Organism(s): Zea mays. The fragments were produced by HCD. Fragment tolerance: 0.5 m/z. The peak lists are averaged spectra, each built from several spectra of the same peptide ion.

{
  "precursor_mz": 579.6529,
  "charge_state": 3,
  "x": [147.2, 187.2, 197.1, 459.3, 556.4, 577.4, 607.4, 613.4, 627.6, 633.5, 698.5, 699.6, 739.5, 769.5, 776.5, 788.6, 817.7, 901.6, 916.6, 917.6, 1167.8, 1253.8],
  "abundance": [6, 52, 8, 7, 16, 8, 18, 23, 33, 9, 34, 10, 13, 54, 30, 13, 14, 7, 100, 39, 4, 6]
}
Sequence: LTGDPSHLFAAGRPIGK
Chance of being right: 90%
Not ruled out: none found
Theoretical neutral mass: 1735.9370 Da | Explained intensity: 69%
Annotation: y_1 (147.2), a_2 (187.2), b_2-H2O (197.1), y_6 or y_12^2 (627.6), y_7 (698.5), y_7 13C (699.6), y_8 (769.5), y_9 (916.6), y_9 13C (917.6), b_12 (1167.8), y_12 (1253.8)